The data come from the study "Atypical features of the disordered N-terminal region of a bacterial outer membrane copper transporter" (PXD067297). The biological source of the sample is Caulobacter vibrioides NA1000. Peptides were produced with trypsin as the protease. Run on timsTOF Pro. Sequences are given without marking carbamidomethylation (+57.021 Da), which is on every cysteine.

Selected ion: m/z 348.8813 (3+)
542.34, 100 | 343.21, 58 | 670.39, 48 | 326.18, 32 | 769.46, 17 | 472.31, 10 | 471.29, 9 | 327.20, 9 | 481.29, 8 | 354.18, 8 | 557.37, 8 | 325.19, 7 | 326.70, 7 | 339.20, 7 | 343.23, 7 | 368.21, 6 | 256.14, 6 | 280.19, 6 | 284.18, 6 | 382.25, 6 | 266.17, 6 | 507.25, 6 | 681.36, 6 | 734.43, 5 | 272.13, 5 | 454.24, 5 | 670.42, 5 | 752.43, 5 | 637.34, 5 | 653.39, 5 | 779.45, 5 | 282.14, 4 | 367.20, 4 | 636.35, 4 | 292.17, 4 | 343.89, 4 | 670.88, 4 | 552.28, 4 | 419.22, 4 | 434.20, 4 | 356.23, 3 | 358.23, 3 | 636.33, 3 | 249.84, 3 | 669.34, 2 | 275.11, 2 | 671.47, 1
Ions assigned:
mz,ion
343.21,y3
542.34,y5
670.39,y6
769.46,y7
326.18,y3-NH3
752.43,y7-NH3
356.23,internal KVQ
Rank 1: FKVQAKPAR, 0.95
Chemical formula: C48H81N15O11
Bonds covered: 4 of 8
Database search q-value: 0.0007
Protein: DNA-binding protein HU (CCNA_02416, A0A0H3CAE3)